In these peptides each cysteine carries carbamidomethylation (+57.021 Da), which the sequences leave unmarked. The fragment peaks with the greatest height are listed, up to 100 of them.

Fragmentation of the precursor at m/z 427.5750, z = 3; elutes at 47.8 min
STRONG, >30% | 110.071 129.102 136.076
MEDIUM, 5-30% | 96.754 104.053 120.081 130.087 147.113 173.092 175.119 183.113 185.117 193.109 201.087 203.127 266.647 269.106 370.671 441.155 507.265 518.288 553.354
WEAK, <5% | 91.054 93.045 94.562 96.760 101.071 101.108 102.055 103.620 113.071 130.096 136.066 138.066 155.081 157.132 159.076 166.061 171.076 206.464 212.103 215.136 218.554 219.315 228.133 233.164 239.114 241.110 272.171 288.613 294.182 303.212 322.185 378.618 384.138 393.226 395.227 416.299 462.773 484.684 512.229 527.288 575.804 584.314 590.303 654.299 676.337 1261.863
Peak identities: y1 +R (175.119), y2 +K (303.212), y3 +L (416.299), y4 +H (553.354), y8²⁺ (462.773), y9²⁺ +E (527.288), y10²⁺ +N (584.314), b2 +LN (228.133), y9-H2O²⁺ (518.288), y10-NH3²⁺ (575.804), imm. K (101.108), imm. E (102.055), imm. H (110.071)
Peptide call: LNESNAVHLKR
Assignment confidence: 99%
Close rivals: none in contention
Calculated monoisotopic mass: 1279.6997 Da | Share of listed intensity explained: 31% | Bond coverage: 7 of 10 | Protein match: Mitochondrial import inner membrane translocase subunit TIM50 (TRIADDRAFT_26300, B3S0K7) | Residues: 134-144 | Observed mass: 1279.703 Da | Order taken from the database: S4-V7

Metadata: The specimen is from Trichoplax sp. H2. Conditions of this sample: material: whole animals. enzyme=trypsin. Spectra were recorded on Q Exactive using HCD fragmentation.